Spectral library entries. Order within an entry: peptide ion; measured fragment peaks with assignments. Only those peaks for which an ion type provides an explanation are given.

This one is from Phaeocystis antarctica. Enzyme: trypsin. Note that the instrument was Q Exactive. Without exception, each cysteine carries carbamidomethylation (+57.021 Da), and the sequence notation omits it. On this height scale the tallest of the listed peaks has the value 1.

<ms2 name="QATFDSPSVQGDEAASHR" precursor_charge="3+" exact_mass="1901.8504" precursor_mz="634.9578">
<mz_array>842.376 970.436 175.119 541.290 627.300 670.321 953.409 470.251 200.103 172.107 816.364 785.355 856.375 1069.507 545.236 632.268 476.716 399.210 364.151 183.077 1156.540</mz_array>
<intensity_array>1.00 0.69 0.67 0.44 0.40 0.38 0.35 0.30 0.28 0.28 0.26 0.25 0.25 0.24 0.24 0.24 0.23 0.19 0.18 0.18 0.17</intensity_array>
<ion>"y8" "y9" "y1" "y5" "y12++" "y6" "y9-NH3" "y4" "b2" "a2" "b8-H2O" "y7" "b17-NH3++" "y10" "b5-H2O" "b6-H2O" "y9-H2O++" "y3" "int TFD" "b2-NH3" "y11"</ion>
</ms2>
Probability: 0.99

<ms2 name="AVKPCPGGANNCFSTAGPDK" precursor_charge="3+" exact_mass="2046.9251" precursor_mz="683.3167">
<mz_array>675.329 416.213 822.397 487.249 359.191 588.300 143.118 982.429 147.113 1096.469 556.291 952.456 397.182 386.184 511.228 262.140 283.139 738.311 171.112 270.107 212.102 341.181</mz_array>
<intensity_array>1.00 0.93 0.83 0.45 0.41 0.37 0.36 0.28 0.23 0.20 0.20 0.18 0.14 0.14 0.13 0.13 0.13 0.13 0.12 0.12 0.12 0.06</intensity_array>
<ion>"y7" "y4" "y8" "y5" "y3" "y6" "a2" "y9" "y1" "y10" "b5" "b10" "int PGGAN" "int KPC" "int PGGANN" "y2" "int PGGA" "y15-NH3++" "b2" "int GPD" "int PGG" "y3-H2O"</ion>
</ms2>
Probability: 0.99

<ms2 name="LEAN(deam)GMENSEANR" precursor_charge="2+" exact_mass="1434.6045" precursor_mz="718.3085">
<mz_array>243.134 215.139 1193.486 1007.419 819.362 690.314 1122.445 576.274 360.198 102.055 175.119 950.397 244.093 314.171 489.245 289.161 1175.463 429.198 801.351 673.283 187.071 104.053 112.086</mz_array>
<intensity_array>1.00 0.94 0.54 0.50 0.49 0.42 0.39 0.21 0.18 0.17 0.15 0.14 0.13 0.11 0.10 0.06 0.06 0.05 0.05 0.05 0.04 0.04 0.04</intensity_array>
<ion>"b2" "a2" "y11" "y9" "y7" "y6" "y10" "y5" "y3" "immonium E" "y1" "y8" "int EN" "b3" "y4" "y2" "y11-H2O" "b4" "y7-H2O" "y6-NH3" "int AN(deam)" "immonium M" "immonium R-NH3"</ion>
</ms2>
Probability: 0.99

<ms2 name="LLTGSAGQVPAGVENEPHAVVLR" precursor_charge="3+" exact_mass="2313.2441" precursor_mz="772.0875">
<mz_array>744.401 1487.795 791.487 199.180 1163.615 226.118 288.202 175.119 1034.575 227.175 849.453 186.086 1319.704 793.933 257.124 387.271 486.339 396.251 557.381 660.357 735.895 325.188 169.097 159.077 228.099 1390.755 920.535 1145.609 246.109 734.391 171.113 728.396 695.880 1262.681 215.139</mz_array>
<intensity_array>1.00 0.78 0.75 0.47 0.36 0.34 0.29 0.25 0.23 0.23 0.20 0.17 0.17 0.17 0.17 0.16 0.12 0.12 0.12 0.12 0.12 0.12 0.12 0.11 0.10 0.10 0.09 0.08 0.08 0.08 0.07 0.07 0.07 0.07 0.06</intensity_array>
<ion>"y14++" "y14" "y7" "a2" "y10" "int PAG" "y2" "y1" "y9" "b2" "y16-NH3++" "int GQ" "y12" "y15++" "int AGQ" "y3" "y4" "y7++" "y5" "y12++" "y14-NH3++" "int QVP" "int PA" "int TG" "int TGS-H2O" "y13" "y8" "y10-H2O" "int TGS" "y22+++" "int AV" "b8" "y13++" "y11" "int LT"</ion>
</ms2>
Probability: 0.99

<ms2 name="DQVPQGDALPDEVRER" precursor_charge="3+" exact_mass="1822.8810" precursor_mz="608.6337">
<mz_array>244.092 741.370 175.119 542.791 628.815 226.118 227.066 684.328 226.083 201.123 900.446 692.838 494.580 883.431 732.363 688.373 398.167 790.902 450.734 216.097 343.160 344.690 582.287 229.118</mz_array>
<intensity_array>1.00 0.99 0.33 0.26 0.24 0.19 0.18 0.15 0.13 0.13 0.13 0.12 0.12 0.12 0.12 0.11 0.11 0.11 0.10 0.09 0.08 0.07 0.06 0.06</intensity_array>
<ion>"b2" "y13++" "y1" "y9++" "y11++" "int PQ" "b2-NH3" "y12-NH3++" "b2-H2O" "int EV-CO" "y7" "y12++" "y13+++" "y7-NH3" "y13-H2O++" "y5" "int PQGD" "y14++" "y7++" "a2" "b3" "y5++" "int PQGDAL" "int EV"</ion>
</ms2>
Probability: 0.99

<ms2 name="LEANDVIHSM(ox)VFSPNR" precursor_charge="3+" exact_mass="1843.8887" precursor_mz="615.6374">
<mz_array>215.138 243.133 175.119 1027.520 1026.512 889.452 301.113 545.757 953.449 1090.498 620.316 386.213 801.888 400.181 473.247 1139.593 329.145 719.379 866.419</mz_array>
<intensity_array>1.00 0.60 0.50 0.44 0.43 0.41 0.37 0.35 0.34 0.27 0.26 0.24 0.21 0.18 0.17 0.16 0.15 0.14 0.13</intensity_array>
<ion>"a2" "b2" "y1" "y9-CH4SO isotope" "y9-CH4SO" "y8-CH4SO" "int AND" "y9++" "y8" "y9" "y5" "y3" "y14++" "int ANDV" "y4" "y10-CH4SO" "int NDV" "y6" "y7"</ion>
</ms2>
Probability: 0.99